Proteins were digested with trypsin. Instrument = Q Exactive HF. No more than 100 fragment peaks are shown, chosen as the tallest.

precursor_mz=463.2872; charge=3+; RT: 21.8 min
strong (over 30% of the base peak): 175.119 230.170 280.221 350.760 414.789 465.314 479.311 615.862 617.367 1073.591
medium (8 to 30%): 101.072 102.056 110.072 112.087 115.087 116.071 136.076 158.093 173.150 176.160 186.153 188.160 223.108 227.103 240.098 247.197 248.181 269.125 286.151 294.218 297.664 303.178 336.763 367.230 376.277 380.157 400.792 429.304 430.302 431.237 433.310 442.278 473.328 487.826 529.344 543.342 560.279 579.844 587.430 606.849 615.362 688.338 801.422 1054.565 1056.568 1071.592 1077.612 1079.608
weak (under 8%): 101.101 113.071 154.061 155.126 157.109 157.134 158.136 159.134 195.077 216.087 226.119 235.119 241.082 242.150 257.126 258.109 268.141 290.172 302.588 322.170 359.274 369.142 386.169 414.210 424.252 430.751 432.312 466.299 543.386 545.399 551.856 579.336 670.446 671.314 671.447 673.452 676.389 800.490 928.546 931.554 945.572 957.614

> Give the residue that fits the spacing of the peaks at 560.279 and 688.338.
A residue mass of 128.059, that of glutamine (Q), matches the observed gap of 128.059.

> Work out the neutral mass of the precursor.
It is 1386.840 Da, since (m/z − 1.00728) × 3 gives that value.

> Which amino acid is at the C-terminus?
Arginine (R)

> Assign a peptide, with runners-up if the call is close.
[TMT6plex]-K[TMT6plex]LQEQQR
Certainty: almost certain
Competing matches: none

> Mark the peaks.
101.072 (Imm-Q); 102.056 (Imm-E); 112.087 (Imm-R-NH3); 157.109 (y1-H2O); 158.093 (y1-NH3); 175.119 (y1); 230.170 (whole tag); 286.151 (y2-NH3); 294.218 (b1 2+); 303.178 (y2); 350.760 (b2 2+); 386.169 (internal QEQ); 414.210 (y3-NH3); 414.789 (b3 2+); 431.237 (y3); 479.311 (b4 2+); 543.342 (b5 2+); 560.279 (y4); 587.430 (b1); 671.314 (y5-NH3); 688.338 (y5); 801.422 (y6); 957.614 (b4)

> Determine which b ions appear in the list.
b1, b2, b3, b4 and b5.

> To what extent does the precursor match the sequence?
From the calculated m/z, 463.2856, an error of +3.5 ppm follows.

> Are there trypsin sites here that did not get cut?
1 in total, after K1.

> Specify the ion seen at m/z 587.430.
Ion b1 is the peak at m/z 587.430: the first residue (K), charge 1+.